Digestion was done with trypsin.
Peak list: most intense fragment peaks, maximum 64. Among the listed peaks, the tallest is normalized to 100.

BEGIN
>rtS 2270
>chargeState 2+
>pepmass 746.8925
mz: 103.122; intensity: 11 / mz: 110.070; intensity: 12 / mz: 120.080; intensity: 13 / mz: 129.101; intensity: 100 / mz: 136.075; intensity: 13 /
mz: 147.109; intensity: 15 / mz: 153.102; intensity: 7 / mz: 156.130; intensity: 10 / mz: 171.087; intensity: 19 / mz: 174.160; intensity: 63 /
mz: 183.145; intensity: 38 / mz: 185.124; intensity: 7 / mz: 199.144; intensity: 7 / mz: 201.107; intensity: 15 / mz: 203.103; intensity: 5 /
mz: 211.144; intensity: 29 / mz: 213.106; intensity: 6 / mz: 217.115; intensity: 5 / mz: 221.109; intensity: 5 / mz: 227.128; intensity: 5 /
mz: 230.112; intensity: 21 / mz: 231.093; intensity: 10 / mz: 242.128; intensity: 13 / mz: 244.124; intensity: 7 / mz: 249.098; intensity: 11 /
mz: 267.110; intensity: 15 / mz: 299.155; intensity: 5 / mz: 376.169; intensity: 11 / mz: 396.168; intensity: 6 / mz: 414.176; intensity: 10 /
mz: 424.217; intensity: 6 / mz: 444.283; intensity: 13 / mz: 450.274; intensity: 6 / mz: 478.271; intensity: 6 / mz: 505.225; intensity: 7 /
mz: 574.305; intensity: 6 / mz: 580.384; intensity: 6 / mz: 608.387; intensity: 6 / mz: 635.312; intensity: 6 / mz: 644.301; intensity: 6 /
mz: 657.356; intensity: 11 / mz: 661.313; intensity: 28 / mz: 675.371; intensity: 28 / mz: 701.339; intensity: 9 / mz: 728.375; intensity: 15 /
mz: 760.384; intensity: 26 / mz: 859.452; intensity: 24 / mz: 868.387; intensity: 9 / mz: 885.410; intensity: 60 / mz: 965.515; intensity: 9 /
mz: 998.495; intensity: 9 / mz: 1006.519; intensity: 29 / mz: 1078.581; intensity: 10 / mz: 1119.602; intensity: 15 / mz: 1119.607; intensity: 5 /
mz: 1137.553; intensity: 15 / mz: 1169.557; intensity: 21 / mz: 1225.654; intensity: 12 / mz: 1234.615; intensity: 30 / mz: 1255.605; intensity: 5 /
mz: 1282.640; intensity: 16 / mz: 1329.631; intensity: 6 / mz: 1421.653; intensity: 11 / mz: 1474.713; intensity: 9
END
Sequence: PLLGNLPSNYNYK (99%)
Intensity explained: 27%; Order not fixed by the main ion series: P1-L2, G4-N5, P7-Y10, N11-K13
Peak assignments:
| m/z | ion |
|---|---|
| 129.10 | y_1-H2O |
| 885.41 | y_7 |
| 211.14 | b_2 |
| 1169.56 | y_10 |
| 1282.64 | y_11 |
| 136.08 | imm(Y) |
| 998.50 | y_8 |
| 868.39 | y_7-NH3 |
| 478.27 | b_5-NH3 |
| 424.22 | y_3 |